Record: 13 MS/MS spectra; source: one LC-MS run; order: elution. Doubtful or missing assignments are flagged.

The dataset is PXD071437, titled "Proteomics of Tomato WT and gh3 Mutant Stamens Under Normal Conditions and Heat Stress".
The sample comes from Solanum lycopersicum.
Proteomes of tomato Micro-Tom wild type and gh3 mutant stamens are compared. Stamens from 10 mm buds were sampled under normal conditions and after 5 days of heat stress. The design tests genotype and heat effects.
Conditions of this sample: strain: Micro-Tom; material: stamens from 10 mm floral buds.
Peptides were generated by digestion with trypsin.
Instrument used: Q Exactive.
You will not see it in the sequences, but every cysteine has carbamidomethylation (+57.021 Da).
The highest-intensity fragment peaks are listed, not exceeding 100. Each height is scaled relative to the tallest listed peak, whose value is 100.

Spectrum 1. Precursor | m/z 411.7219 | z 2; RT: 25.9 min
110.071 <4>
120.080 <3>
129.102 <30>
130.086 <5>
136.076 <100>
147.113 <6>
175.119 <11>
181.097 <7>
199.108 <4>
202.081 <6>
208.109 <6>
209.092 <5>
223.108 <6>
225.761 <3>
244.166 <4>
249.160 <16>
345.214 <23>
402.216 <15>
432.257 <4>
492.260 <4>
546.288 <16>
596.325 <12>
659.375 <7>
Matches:
1. YLSNPTK (prob. 90%)
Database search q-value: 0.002
Labelled peaks:
y1-H2O	129.10
y1-NH3	130.09
Y immonium	136.08
y1	147.11
internal PT-H2O	181.10
internal PT	199.11
internal SN	202.08
a2	249.16
y3	345.21
y5	546.29
y6	659.38

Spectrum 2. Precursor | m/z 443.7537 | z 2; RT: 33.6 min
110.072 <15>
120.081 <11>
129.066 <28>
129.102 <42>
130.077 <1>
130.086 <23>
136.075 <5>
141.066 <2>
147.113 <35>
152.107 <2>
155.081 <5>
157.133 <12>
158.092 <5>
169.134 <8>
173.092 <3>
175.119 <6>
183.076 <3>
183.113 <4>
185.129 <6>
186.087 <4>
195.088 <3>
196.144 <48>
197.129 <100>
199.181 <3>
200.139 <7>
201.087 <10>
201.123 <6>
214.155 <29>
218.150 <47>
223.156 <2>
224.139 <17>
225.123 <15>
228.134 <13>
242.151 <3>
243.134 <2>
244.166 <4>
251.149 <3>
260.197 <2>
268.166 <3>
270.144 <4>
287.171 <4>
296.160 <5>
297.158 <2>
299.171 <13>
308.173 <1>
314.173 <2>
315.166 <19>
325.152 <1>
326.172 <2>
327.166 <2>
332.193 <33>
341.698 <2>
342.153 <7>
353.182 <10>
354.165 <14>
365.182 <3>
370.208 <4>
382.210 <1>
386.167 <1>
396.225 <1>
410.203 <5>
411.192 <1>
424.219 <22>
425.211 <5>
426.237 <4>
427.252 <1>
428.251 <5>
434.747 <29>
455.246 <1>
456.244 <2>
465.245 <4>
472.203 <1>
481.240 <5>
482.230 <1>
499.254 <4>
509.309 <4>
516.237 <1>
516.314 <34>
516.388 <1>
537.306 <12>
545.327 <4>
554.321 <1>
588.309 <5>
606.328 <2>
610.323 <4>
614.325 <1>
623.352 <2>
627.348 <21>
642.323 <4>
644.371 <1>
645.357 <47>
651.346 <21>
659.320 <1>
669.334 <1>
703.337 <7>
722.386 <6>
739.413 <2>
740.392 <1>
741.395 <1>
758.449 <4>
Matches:
1. QIEALNAK (prob. 95%)
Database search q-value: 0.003
Labelled peaks:
y1-H2O	129.10
y1-NH3	130.09
y1	147.11
internal AL-CO	157.13
internal NA-CO	158.09
internal EA-CO	173.09
internal EA-H2O	183.08
internal AL	185.13
internal NA	186.09
y2-H2O	200.14
internal EA	201.09
y2-NH3	201.12
a2	214.16
y2	218.15
b2-H2O	224.14
b2-NH3	225.12
internal LN	228.13
b2	242.15
internal IE	243.13
internal ALN	299.17
y6-H2O(2+)	314.17
y3-NH3	315.17
y3	332.19
b3-H2O	353.18
b3-NH3	354.17
internal ALNA	370.21
b4-H2O	424.22
internal IEAL	427.25
y4-NH3	428.25
parent-H2O(2+)	434.75
y5	516.31
b5-H2O	537.31
y6-H2O	627.35
y6	645.36
b6-H2O	651.35
b7-H2O	722.39
b7	740.39

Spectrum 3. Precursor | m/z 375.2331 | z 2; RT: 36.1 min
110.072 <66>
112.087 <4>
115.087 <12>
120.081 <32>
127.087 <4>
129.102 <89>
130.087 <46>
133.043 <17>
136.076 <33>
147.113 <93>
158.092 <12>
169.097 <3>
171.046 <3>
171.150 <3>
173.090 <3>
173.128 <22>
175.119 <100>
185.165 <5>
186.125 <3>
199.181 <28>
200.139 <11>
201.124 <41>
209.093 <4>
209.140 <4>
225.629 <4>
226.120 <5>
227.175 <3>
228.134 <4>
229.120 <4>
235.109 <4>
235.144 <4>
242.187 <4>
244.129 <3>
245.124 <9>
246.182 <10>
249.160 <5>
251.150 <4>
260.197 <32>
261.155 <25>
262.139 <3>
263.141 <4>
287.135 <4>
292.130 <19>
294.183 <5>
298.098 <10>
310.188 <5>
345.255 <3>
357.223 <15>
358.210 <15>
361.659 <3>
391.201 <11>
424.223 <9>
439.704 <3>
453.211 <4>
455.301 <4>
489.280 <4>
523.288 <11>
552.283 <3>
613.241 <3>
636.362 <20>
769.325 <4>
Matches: no confident match

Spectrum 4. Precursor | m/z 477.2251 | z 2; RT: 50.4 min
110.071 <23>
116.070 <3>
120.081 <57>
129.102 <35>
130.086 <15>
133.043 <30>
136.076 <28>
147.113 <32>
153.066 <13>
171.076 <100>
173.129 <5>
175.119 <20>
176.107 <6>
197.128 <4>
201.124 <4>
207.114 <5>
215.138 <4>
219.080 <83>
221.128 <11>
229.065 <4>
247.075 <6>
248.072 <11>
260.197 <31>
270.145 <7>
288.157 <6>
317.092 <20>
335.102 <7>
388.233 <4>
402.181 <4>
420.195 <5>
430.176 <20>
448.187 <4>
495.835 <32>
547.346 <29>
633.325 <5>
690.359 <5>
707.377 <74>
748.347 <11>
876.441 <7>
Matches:
1. DMCSSILK (prob. 70%)
Labelled peaks:
y1-H2O	129.10
y1-NH3	130.09
C(cam) immonium	133.04
y1	147.11
a2	219.08
b2-H2O	229.07
b2	247.08
y2	260.20
internal SSI-H2O	270.15
internal SSI	288.16
internal CSS-H2O	317.09
internal CSS	335.10
internal CSSI	448.19
y5	547.35
y6	707.38

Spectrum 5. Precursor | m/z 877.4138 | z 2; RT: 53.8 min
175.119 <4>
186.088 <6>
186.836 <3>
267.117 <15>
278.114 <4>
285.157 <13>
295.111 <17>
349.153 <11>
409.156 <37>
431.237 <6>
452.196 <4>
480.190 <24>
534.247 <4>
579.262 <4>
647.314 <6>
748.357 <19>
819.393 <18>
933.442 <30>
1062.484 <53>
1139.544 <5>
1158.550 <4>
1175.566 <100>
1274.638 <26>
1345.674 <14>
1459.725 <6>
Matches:
1. VGSSMEVESRLEM(+15.99)AGR (prob. 20%)
2. VGSSM(+15.99)EVESRLEMAGR (prob. 10%)
Labelled peaks (top candidate):
y1	175.12
y5	579.26
b10	1062.48
b11-NH3	1158.55
b11	1175.57
y11-H2O	1274.64

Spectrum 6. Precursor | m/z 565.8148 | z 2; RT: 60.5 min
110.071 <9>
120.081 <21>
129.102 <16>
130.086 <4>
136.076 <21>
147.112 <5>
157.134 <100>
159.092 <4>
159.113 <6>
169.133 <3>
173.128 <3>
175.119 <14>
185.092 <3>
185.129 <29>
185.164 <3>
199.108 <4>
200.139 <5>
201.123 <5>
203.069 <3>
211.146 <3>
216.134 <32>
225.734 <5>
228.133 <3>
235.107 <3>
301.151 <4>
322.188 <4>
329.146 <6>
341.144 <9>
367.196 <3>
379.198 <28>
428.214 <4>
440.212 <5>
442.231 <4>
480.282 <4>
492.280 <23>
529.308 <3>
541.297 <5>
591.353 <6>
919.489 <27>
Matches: not identified

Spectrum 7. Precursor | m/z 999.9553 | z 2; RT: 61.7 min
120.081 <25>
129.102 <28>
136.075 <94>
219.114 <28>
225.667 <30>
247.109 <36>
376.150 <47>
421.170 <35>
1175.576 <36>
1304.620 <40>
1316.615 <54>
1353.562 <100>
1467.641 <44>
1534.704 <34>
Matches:
1. YTEATEEASAVEDEVEVK (prob. 60%)
Labelled peaks:
y1-H2O	129.10
Y immonium	136.08
b2-H2O	247.11
b3-H2O	376.15
y11	1175.58
y12	1304.62
y14	1534.70

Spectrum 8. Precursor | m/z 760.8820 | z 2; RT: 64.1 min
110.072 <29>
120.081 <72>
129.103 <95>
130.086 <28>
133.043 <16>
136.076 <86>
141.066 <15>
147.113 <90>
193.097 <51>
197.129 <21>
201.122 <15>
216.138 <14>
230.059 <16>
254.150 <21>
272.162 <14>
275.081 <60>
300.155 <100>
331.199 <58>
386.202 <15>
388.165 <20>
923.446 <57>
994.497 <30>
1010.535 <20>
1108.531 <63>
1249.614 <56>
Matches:
1. ADLLNAYEQVQEK (prob. 90%)
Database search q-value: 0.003
Labelled peaks:
y1-H2O	129.10
y1-NH3	130.09
Y immonium	136.08
y1	147.11
a3	272.16
b3	300.16
y3-H2O	386.20
y7	923.45
y8	994.50
y9	1108.53

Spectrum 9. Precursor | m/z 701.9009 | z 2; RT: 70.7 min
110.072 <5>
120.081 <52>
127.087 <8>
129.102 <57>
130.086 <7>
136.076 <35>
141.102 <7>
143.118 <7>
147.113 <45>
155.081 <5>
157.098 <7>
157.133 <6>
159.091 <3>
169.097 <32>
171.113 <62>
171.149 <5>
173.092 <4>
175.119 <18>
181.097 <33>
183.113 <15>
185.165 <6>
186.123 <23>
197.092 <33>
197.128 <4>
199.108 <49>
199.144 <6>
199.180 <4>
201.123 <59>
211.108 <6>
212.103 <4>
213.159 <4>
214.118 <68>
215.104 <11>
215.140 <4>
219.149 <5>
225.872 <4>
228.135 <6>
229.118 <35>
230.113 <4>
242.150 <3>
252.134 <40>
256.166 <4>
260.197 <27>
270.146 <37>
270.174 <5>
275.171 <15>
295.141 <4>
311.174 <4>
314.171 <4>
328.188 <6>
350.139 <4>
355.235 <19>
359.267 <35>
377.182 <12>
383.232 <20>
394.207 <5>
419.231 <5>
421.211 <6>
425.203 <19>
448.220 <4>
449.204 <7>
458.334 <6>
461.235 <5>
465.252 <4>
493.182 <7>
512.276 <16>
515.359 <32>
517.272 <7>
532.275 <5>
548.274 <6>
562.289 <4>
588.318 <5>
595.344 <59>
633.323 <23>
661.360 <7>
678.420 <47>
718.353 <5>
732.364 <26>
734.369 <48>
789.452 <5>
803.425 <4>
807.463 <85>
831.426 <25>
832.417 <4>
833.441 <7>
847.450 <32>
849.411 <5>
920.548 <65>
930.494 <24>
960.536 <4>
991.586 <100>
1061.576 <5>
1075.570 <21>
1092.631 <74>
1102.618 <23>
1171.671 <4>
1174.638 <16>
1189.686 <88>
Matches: unknown

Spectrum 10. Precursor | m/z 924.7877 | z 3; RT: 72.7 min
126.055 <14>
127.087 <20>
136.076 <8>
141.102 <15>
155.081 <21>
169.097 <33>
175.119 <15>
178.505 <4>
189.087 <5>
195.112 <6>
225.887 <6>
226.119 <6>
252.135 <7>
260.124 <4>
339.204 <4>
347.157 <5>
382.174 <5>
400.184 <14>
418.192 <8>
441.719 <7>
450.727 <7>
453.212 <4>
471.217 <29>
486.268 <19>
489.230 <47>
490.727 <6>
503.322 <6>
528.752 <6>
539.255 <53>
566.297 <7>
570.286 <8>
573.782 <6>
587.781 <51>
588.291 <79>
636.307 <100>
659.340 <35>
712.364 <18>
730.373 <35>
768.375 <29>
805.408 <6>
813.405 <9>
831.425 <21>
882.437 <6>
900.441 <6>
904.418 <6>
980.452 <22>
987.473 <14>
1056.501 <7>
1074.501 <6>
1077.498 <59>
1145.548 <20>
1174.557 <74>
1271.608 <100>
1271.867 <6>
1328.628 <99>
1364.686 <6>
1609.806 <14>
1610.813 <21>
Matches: unassigned

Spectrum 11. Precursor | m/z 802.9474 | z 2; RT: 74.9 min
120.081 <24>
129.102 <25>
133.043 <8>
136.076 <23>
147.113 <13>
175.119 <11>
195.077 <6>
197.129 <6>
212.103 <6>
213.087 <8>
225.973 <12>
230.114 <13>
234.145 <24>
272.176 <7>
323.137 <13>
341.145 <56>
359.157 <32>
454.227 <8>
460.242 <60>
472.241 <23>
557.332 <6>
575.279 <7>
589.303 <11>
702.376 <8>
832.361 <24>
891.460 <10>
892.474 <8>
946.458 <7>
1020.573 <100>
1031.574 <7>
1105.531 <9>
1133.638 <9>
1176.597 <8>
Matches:
1. ETQLLPVYTQIATK (prob. 90%)
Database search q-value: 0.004
Labelled peaks:
y1-H2O	129.10
Y immonium	136.08
y1	147.11
internal PV	197.13
internal TQ-H2O	212.10
b2-H2O	213.09
internal TQ	230.11
b3-H2O	341.15
b3	359.16
b4-H2O	454.23
b4	472.24
internal PVYTQ	589.30
y9	1020.57

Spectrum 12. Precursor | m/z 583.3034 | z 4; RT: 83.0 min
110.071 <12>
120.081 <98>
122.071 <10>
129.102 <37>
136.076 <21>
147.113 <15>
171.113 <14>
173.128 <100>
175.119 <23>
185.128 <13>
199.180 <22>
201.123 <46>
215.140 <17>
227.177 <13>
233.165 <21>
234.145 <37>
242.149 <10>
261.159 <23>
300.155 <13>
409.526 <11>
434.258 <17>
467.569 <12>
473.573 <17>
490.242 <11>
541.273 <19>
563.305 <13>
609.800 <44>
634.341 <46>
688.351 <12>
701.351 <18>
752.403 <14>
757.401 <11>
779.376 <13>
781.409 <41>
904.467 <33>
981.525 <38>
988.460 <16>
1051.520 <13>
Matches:
1. QSIEAEGLRDHLSLFAESLSK (prob. 90%)
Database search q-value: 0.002
Labelled peaks:
H immonium	110.07
F immonium	120.08
y1-H2O	129.10
y1	147.11
internal GL	171.11
internal SI-CO	173.13
internal SI	201.12
internal LF-CO	233.17
y2	234.15
internal LF	261.16
internal EGL	300.16
y4	434.26
y5	563.31
b11-H2O(2+)	609.80
y6	634.34
y7	781.41
y9	981.53

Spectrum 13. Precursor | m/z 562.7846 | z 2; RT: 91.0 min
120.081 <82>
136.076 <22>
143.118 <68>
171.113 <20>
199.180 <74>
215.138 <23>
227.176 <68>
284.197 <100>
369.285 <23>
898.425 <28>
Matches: no peptide assigned